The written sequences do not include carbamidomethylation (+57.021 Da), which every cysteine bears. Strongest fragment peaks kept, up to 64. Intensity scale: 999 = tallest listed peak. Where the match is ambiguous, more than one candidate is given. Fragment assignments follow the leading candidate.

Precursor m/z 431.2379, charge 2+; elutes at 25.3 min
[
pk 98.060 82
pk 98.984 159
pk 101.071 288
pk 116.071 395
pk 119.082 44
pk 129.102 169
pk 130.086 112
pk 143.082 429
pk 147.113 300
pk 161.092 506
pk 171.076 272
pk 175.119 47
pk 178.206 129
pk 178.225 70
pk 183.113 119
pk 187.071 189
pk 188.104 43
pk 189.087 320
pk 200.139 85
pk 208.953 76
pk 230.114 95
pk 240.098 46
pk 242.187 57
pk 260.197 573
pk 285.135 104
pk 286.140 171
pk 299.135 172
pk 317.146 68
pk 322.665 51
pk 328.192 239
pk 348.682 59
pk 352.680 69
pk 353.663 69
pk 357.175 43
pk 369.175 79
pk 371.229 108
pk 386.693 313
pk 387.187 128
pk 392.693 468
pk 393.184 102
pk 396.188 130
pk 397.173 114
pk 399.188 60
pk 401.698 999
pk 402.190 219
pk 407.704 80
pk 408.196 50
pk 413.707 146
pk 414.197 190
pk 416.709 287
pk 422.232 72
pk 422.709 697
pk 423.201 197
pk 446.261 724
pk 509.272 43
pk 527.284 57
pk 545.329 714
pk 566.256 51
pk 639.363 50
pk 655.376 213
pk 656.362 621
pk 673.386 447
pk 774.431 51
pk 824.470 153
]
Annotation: y1 +K at 147.113; y2 +I at 260.197; y4 +GE at 446.261; y5 +V at 545.329; y6 +Q at 673.386; y7 +T at 774.431; b2 +ST at 189.087; b3 +Q at 317.146; y1-H2O at 129.102; y1-NH3 at 130.086; y2-H2O at 242.187; y3-H2O at 371.229; y6-H2O at 655.376; y6-NH3 at 656.362; y6-H2O++ at 328.192; b2-H2O at 171.076; b3-H2O at 299.135; b4-NH3 at 399.188; a2 at 161.092; precursor-H2O++ at 422.232; internal-GE at 187.071; internal-TQ at 230.114; internal-VGE at 286.140; internal-QVGE at 414.197; immonium Q at 101.071
Peptide matches:
1) STQVGEIK (99%)
Elemental formula: C36H64N10O14
Theoretical neutral mass: 860.4603 Da
Error: +1.0 ppm
Bonds covered: 6 of 7
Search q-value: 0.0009
Source protein: Cystatin kininogen-type domain-containing protein (KNG1, G7MK69)
Position in protein: 390-397
Residues the ladder does not order: G5-E6

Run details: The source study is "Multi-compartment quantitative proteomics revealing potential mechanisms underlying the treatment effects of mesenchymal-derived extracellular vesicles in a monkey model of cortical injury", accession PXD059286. Sample: Macaca mulatta. Sample details: material: depleted plasma; health: cortical injury of primary motor cortex; time: 14 days after injury (before second infusion). Proteins were cut into peptides with trypsin. Note that the data were acquired on Orbitrap Fusion Lumos with HCD fragmentation.